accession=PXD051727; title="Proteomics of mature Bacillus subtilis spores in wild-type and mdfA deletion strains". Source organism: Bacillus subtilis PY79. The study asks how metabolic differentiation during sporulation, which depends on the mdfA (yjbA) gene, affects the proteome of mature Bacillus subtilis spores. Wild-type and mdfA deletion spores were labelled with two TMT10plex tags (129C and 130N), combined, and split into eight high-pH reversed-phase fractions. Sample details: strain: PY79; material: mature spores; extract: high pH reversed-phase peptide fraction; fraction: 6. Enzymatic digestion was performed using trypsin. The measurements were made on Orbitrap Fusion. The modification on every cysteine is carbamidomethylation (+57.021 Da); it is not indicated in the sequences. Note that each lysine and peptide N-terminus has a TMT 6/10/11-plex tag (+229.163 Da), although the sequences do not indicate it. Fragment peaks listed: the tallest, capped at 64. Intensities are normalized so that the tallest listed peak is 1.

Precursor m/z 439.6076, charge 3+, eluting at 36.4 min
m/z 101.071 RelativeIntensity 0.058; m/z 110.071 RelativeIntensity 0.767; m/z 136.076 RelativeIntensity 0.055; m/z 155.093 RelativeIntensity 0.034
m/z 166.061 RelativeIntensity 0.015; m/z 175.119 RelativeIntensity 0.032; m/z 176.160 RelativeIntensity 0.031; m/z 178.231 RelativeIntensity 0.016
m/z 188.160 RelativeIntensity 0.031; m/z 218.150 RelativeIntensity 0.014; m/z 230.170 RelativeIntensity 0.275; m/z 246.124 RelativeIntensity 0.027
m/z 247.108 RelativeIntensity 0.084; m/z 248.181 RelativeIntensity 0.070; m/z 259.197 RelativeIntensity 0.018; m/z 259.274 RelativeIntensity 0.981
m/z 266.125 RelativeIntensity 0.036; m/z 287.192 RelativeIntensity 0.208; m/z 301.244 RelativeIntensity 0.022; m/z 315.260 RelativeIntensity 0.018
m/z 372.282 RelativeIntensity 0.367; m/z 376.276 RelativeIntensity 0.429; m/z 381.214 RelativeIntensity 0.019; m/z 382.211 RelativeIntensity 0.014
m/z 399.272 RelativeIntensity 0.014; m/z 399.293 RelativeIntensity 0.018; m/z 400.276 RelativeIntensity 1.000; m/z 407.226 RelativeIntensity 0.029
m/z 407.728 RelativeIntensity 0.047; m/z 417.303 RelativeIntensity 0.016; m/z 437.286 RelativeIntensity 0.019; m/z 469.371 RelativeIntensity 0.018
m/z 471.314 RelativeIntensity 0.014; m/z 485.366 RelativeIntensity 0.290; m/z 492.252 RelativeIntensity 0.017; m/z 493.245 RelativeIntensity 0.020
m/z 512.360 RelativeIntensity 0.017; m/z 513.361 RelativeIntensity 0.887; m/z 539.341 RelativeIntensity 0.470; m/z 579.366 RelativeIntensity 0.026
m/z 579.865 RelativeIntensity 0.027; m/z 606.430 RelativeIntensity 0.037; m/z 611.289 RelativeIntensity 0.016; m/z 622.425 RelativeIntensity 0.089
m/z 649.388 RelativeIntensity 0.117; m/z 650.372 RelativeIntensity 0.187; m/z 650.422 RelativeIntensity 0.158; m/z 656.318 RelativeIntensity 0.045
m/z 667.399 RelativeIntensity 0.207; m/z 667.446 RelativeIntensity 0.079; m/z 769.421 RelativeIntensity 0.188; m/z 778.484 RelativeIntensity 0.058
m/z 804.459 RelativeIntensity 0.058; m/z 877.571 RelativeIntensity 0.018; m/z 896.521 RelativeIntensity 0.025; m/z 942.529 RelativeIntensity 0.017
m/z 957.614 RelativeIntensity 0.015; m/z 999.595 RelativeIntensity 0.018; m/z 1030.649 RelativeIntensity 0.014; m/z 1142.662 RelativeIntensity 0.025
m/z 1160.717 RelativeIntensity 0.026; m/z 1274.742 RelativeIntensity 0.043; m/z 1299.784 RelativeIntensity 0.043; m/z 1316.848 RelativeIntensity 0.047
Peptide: GLIHQYK
Match probability: 99%
Mods: only the fixed ones
Precursor error: -0.6 ppm
Share of listed intensity explained: 71%
Bond coverage: 6 of 6
Observed mass: 1315.801 Da
Order not fixed by the main ion series: none
Peak assignments:
m/z 101.071 RelativeIntensity 0.058 ann imm(Q); m/z 110.071 RelativeIntensity 0.767 ann imm(H); m/z 136.076 RelativeIntensity 0.055 ann imm(Y); m/z 155.093 RelativeIntensity 0.034 ann ?
m/z 166.061 RelativeIntensity 0.015 ann ?; m/z 175.119 RelativeIntensity 0.032 ann ?; m/z 176.160 RelativeIntensity 0.031 ann ?; m/z 178.231 RelativeIntensity 0.016 ann ?
m/z 188.160 RelativeIntensity 0.031 ann ?; m/z 218.150 RelativeIntensity 0.014 ann ?; m/z 230.170 RelativeIntensity 0.275 ann tag ion; m/z 246.124 RelativeIntensity 0.027 ann ?
m/z 247.108 RelativeIntensity 0.084 ann ?; m/z 248.181 RelativeIntensity 0.070 ann ?; m/z 259.197 RelativeIntensity 0.018 ann a1; m/z 259.274 RelativeIntensity 0.981 ann ?
m/z 266.125 RelativeIntensity 0.036 ann int. HQ; m/z 287.192 RelativeIntensity 0.208 ann b1; m/z 301.244 RelativeIntensity 0.022 ann ?; m/z 315.260 RelativeIntensity 0.018 ann ?
m/z 372.282 RelativeIntensity 0.367 ann a2; m/z 376.276 RelativeIntensity 0.429 ann y1; m/z 381.214 RelativeIntensity 0.019 ann ?; m/z 382.211 RelativeIntensity 0.014 ann ?
m/z 399.272 RelativeIntensity 0.014 ann ?; m/z 399.293 RelativeIntensity 0.018 ann ?; m/z 400.276 RelativeIntensity 1.000 ann b2; m/z 407.226 RelativeIntensity 0.029 ann ?
m/z 407.728 RelativeIntensity 0.047 ann ?; m/z 417.303 RelativeIntensity 0.016 ann ?; m/z 437.286 RelativeIntensity 0.019 ann ?; m/z 469.371 RelativeIntensity 0.018 ann ?
m/z 471.314 RelativeIntensity 0.014 ann ?; m/z 485.366 RelativeIntensity 0.290 ann a3; m/z 492.252 RelativeIntensity 0.017 ann ?; m/z 493.245 RelativeIntensity 0.020 ann ?
m/z 512.360 RelativeIntensity 0.017 ann ?; m/z 513.361 RelativeIntensity 0.887 ann b3; m/z 539.341 RelativeIntensity 0.470 ann y2; m/z 579.366 RelativeIntensity 0.026 ann ?
m/z 579.865 RelativeIntensity 0.027 ann ?; m/z 606.430 RelativeIntensity 0.037 ann ?; m/z 611.289 RelativeIntensity 0.016 ann ?; m/z 622.425 RelativeIntensity 0.089 ann a4
m/z 649.388 RelativeIntensity 0.117 ann y3-18; m/z 650.372 RelativeIntensity 0.187 ann y3-17; m/z 650.422 RelativeIntensity 0.158 ann b4; m/z 656.318 RelativeIntensity 0.045 ann ?
m/z 667.399 RelativeIntensity 0.207 ann y3; m/z 667.446 RelativeIntensity 0.079 ann ?; m/z 769.421 RelativeIntensity 0.188 ann ?; m/z 778.484 RelativeIntensity 0.058 ann b5
m/z 804.459 RelativeIntensity 0.058 ann y4; m/z 877.571 RelativeIntensity 0.018 ann ?; m/z 896.521 RelativeIntensity 0.025 ann ?; m/z 942.529 RelativeIntensity 0.017 ann ?
m/z 957.614 RelativeIntensity 0.015 ann ?; m/z 999.595 RelativeIntensity 0.018 ann ?; m/z 1030.649 RelativeIntensity 0.014 ann ?; m/z 1142.662 RelativeIntensity 0.025 ann ?
m/z 1160.717 RelativeIntensity 0.026 ann ?; m/z 1274.742 RelativeIntensity 0.043 ann ?; m/z 1299.784 RelativeIntensity 0.043 ann ?; m/z 1316.848 RelativeIntensity 0.047 ann ?